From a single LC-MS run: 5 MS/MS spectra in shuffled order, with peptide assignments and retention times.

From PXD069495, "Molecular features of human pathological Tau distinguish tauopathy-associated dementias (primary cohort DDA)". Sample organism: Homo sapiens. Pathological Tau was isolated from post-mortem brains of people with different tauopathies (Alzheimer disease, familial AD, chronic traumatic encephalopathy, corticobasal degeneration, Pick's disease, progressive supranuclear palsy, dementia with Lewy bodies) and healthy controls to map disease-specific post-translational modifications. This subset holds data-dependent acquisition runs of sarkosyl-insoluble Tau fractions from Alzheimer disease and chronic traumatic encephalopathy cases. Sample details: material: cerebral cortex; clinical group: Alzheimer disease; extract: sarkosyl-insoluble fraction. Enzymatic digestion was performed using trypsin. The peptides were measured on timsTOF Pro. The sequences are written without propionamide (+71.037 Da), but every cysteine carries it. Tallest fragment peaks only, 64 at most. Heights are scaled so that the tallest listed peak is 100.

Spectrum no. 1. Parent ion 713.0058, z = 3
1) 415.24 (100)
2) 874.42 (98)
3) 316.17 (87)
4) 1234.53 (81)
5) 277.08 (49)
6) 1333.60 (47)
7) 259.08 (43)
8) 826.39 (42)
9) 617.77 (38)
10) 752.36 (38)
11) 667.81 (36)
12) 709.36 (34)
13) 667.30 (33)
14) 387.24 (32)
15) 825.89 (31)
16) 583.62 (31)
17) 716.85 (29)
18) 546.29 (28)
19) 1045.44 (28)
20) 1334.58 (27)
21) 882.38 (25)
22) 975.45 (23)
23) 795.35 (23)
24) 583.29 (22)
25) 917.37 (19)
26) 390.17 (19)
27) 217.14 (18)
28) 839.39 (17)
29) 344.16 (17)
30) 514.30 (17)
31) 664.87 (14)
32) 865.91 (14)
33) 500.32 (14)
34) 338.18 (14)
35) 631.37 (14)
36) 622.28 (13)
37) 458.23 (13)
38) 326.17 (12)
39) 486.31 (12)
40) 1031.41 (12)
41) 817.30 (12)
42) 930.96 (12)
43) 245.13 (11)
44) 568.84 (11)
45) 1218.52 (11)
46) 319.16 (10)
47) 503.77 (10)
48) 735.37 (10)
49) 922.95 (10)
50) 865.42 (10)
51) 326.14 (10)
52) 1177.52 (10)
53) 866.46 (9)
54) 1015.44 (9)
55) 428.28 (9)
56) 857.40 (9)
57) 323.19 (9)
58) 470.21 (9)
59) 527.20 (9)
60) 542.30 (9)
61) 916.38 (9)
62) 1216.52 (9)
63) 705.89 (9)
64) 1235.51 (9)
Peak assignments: 319.16 (y3); 546.29 (y5); 709.36 (y6); 975.45 (y8); 1177.52 (y10); 1234.53 (y11); 617.77 (y11^2+); 1333.60 (y12); 667.30 (y12^2+); 716.85 (y13^2+); 752.36 (y14^2+); 825.89 (y15^2+); 874.42 (y16^2+); 930.96 (y17^2+); 277.08 (b2); 390.17 (b3); 1216.52 (y11-H2O); 865.42 (y16-H2O^2+); 865.91 (y16-NH3^2+); 259.08 (b2-H2O); 326.17 (b3-CH4SO); 217.14 (internal PF-CO); 245.13 (internal PF); 316.17 (internal PFA); 415.24 (internal PFAV); 514.30 (internal PFAVV); 667.81 (y12^2+ 13C); 826.39 (y15^2+ 13C)
Match: EM(+15.99)IPFAVVGSDHEYQVN(+0.98)GK
Confidence: 95%
RT: 62.1 min

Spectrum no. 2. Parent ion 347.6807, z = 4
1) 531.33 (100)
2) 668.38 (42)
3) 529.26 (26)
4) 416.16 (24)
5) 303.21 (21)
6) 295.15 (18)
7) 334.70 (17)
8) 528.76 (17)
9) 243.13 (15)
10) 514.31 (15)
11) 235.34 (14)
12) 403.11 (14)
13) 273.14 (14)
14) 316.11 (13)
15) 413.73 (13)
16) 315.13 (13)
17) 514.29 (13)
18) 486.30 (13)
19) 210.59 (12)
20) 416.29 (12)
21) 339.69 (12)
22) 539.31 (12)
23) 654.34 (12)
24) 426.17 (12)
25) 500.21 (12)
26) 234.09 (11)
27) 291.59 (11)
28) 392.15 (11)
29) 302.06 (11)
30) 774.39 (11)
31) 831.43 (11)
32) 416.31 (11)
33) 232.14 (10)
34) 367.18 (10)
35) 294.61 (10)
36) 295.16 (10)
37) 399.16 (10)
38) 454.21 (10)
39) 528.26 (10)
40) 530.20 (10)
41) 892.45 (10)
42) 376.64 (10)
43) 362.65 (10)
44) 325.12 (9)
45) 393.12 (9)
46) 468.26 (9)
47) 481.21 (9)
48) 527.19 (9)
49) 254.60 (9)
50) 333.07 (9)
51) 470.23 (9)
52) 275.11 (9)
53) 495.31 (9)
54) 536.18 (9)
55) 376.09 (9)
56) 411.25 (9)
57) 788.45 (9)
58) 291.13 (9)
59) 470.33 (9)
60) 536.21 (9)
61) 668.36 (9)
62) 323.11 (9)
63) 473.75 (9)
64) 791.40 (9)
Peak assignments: 303.21 (y2); 416.29 (y3); 531.33 (y4); 668.38 (y5); 334.70 (y5^2+); 243.13 (b2); 528.76 (y8-H2O^2+); 529.26 (y8-NH3^2+); 416.16 (internal YHD); 530.20 (internal NYHD)
Match: LEAENYHDIKR
Confidence: 99%
RT: 18.1 min

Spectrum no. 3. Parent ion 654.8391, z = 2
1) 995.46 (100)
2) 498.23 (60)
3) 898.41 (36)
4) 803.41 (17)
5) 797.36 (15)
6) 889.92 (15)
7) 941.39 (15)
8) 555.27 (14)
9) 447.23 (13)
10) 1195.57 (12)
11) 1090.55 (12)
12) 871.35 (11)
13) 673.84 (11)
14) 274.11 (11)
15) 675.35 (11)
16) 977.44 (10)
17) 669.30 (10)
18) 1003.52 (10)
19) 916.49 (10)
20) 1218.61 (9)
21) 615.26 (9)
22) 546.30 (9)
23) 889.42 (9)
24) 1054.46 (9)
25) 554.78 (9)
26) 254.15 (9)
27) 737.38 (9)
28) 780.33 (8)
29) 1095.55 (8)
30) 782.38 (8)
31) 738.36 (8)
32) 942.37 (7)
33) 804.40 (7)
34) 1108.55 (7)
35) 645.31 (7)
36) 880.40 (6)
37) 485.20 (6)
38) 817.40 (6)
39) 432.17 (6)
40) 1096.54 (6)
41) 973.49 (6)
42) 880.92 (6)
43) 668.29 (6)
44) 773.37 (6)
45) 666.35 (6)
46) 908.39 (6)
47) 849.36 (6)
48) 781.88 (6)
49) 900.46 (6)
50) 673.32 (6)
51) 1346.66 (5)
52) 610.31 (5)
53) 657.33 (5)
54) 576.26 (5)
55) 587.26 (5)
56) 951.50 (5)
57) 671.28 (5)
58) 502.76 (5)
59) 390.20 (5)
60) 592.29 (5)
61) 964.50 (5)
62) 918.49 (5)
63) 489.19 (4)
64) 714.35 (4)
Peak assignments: 669.30 (y5); 797.36 (y6); 898.41 (y7); 995.46 (y8); 498.23 (y8^2+); 1108.55 (y9); 554.78 (y9^2+); 1195.57 (y10); 780.33 (y6-NH3); 880.40 (y7-H2O); 737.38 (b7-NH3)
Match: ISLPTQNCAYK
Confidence: 99%
RT: 41.7 min

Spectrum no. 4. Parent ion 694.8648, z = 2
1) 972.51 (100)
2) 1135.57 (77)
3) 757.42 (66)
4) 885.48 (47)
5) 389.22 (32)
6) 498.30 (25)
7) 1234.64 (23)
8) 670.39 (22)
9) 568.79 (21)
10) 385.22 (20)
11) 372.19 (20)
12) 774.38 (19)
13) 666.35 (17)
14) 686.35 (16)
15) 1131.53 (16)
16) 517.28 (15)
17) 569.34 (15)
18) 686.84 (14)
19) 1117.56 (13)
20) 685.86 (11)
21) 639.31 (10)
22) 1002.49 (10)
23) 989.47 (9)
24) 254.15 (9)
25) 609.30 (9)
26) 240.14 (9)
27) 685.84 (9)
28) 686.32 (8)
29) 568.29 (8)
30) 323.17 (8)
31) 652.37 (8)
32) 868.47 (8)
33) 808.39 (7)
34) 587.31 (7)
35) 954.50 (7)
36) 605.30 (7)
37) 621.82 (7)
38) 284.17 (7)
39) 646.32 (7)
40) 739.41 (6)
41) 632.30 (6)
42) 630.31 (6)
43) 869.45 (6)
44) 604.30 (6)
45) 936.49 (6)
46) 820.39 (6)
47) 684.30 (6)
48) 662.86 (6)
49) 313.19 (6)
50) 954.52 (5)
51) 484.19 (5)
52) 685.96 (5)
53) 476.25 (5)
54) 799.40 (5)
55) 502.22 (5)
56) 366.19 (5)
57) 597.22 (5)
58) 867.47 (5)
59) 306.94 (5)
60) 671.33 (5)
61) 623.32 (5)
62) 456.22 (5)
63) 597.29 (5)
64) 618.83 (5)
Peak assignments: 284.17 (y2); 385.22 (y3); 498.30 (y4); 569.34 (y5); 670.39 (y6); 757.42 (y7); 885.48 (y8); 972.51 (y9); 1135.57 (y10); 568.29 (y10^2+); 1234.64 (y11); 666.35 (y12^2+); 254.15 (b3); 632.30 (b6); 820.39 (b8); 621.82 (b12^2+); 652.37 (y6-H2O); 739.41 (y7-H2O); 867.47 (y8-H2O); 954.50 (y9-H2O); 1117.56 (y10-H2O); 685.86 (prec-H2O^2+); 686.35 (prec-NH3^2+)
Match: GPVYSQSTALTHK
Confidence: 99%
RT: 22.9 min

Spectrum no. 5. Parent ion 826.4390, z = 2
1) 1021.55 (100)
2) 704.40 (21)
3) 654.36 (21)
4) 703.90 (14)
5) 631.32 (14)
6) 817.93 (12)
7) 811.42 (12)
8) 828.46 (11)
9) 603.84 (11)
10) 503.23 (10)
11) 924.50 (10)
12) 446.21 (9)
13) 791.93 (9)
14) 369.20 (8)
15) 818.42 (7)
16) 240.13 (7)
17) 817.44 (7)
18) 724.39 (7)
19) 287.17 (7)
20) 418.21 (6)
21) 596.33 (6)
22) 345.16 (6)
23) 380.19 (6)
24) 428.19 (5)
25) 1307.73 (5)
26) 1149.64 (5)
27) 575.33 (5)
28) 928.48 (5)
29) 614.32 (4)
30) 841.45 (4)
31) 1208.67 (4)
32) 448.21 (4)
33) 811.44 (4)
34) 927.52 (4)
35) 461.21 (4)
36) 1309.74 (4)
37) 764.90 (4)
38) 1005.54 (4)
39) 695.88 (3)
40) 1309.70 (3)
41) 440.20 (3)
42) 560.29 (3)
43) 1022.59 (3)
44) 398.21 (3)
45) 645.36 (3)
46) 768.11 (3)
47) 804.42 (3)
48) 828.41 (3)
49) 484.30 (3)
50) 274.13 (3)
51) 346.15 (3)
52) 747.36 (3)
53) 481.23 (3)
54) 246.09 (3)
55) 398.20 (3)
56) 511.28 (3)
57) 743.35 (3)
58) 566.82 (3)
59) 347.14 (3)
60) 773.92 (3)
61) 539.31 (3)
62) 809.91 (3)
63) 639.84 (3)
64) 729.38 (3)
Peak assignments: 369.20 (y3); 539.31 (y5); 596.33 (y6); 724.39 (y7); 811.42 (y8); 924.50 (y9); 1021.55 (y10); 511.28 (y10^2+); 1149.64 (y11); 575.33 (y11^2+); 603.84 (y12^2+); 1307.73 (y13); 654.36 (y13^2+); 703.90 (y14^2+); 246.09 (b2); 345.16 (b3); 446.21 (b4); 503.23 (b5); 631.32 (b6); 841.45 (b8); 928.48 (b9); 566.82 (y11-NH3^2+); 645.36 (y13-H2O^2+); 428.19 (b4-H2O); 418.21 (a4); 817.44 (prec-H2O^2+); 817.93 (prec-NH3^2+); 287.17 (internal TGK); 704.40 (y14^2+ 13C)
Match: ACVTGKPISQGGIHGR
Confidence: 99%
RT: 17.4 min